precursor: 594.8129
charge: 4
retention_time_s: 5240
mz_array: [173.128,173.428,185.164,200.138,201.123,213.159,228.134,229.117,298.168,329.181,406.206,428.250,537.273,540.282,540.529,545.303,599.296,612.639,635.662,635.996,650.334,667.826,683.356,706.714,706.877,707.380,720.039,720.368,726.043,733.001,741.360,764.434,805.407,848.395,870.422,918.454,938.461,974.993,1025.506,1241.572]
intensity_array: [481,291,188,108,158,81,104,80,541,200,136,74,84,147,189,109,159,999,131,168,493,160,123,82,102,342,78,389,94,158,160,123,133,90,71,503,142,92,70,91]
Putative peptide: SLQVLPEKFHGLTDTDTRYR [confident]
Formula: C105H166N30O33
Precursor error: -0.4 ppm
Backbone bonds with an ion: 10 of 19
Source protein: Lysine--tRNA ligase (lysS, A0ABV2FU65)
Taxon: Enterocloster citroniae
Precursor neutral mass: 2375.222 Da
Order not shown by the fragments: S1-L2, P6-E7, G11-D14, T15-D16, T17-R20
Marked peaks: 612.639 is y15^3, 298.168 is y4^2, 918.454 is y15^2, 650.334 is y16^3, 173.128 is a2, 329.181 is b3, 185.164 is int. VL-CO, 667.826 is y11^2, 741.360 is y12^2, 599.296 is y10^2, 201.123 is b2, 406.206 is y6^2, 805.407 is y13^2, 683.356 is y17^3, 200.138 is int. QV-CO, 228.134 is int. QV, 726.043 is y18^3, 974.993 is y16^2, 537.273 is y13^3, 213.159 is int. VL, 428.250 is b4

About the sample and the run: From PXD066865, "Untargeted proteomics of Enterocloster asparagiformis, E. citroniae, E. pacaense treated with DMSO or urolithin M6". Recorded for this sample: material: cell lysate; treatment: vehicle (DMSO); time: 4 h. Enzymatic digestion was performed using trypsin. Spectra were acquired on Orbitrap Fusion.